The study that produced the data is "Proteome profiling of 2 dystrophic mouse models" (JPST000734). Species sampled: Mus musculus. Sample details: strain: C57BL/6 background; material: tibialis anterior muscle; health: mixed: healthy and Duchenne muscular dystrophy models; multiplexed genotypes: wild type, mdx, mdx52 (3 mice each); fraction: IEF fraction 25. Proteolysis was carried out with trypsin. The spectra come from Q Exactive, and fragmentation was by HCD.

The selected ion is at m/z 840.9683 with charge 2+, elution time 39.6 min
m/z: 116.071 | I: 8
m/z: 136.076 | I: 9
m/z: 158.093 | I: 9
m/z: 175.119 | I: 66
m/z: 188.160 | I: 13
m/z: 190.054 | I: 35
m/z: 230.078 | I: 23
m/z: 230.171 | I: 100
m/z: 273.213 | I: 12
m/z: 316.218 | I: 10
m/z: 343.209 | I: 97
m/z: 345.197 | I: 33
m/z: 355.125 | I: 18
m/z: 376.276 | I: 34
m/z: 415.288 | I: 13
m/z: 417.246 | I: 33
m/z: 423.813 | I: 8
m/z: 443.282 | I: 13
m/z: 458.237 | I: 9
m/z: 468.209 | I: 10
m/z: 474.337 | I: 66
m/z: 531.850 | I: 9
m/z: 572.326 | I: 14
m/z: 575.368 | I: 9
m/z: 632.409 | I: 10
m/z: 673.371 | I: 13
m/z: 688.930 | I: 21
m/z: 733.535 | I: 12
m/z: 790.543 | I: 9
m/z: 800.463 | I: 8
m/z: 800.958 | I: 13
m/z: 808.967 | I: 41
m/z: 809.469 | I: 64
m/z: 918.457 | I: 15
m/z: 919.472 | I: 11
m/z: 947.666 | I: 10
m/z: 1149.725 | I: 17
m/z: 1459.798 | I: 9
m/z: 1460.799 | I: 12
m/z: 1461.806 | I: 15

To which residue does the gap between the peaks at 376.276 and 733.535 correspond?
They sit 357.259 apart, and that matches lysine (K) with a TMT 6/10/11-plex tag (residue mass 357.258).

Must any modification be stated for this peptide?
Modified: yes (acetylation on the N-terminus, oxidation on M1, a TMT 6/10/11-plex tag on K9 and a TMT 6/10/11-plex tag on K10).

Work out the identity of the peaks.
b1 (190.054) | cleaved tag (230.171) | b3-CH4SO (355.125) | y1 (376.276) | b4-CH4SO (468.209) | y5 2+ (531.850) | y6 2+ (575.368) | y8 2+ (688.930) | y2 (733.535) | parent-CH4SO 2+ (808.967) | parent-CH4SO 2+ iso1 (809.469) | y4 (947.666) | y6 (1149.725)

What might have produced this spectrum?
- [Acetyl]-M[Oxidation]DNLSDTLK[TMT6plex]K[TMT6plex]: 0.99